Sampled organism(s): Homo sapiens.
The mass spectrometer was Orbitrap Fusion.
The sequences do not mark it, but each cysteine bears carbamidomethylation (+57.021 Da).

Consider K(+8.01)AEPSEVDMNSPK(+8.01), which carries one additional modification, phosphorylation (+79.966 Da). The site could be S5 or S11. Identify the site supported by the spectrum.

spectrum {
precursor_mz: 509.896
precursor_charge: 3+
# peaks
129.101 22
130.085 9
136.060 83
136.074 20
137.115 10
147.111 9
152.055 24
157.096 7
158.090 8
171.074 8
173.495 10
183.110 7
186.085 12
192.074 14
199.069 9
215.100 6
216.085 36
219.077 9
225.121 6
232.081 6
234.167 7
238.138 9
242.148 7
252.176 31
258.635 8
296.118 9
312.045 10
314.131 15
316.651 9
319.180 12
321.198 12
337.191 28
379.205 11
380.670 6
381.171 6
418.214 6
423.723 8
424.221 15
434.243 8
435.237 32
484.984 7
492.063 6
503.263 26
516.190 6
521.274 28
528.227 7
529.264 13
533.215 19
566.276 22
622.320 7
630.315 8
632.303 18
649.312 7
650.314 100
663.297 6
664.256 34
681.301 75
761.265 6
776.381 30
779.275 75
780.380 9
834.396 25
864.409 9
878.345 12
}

The modification is placed on S11, which gives K(+8.01)AEPSEVDMNS(+79.97)PK(+8.01). Checked against b6 at 650.314, y5 at 664.256 and y6 at 779.275: S11 fits, no fit for S5.

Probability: 99%
Peak annotations: 252.18 = y2, 533.22 = y4, 664.26 = y5, 779.28 = y6, 878.35 = y7, 337.19 = b3, 434.24 = b4, 521.27 = b5, 650.31 = b6, 864.41 = b8, 137.12 = y1-H2O, 234.17 = y2-H2O, 321.20 = y3-H3PO4, 435.24 = y4-H3PO4, 516.19 = y4-NH3, 566.28 = y5-H3PO4, 681.30 = y6-H3PO4, 761.27 = y6-H2O, 319.18 = b3-H2O, 503.26 = b5-H2O, 632.30 = b6-H2O, 622.32 = a6, 215.10 = VD internal, 296.12 = EPS-H2O internal, 314.13 = EPS internal, 528.23 = PSEVD internal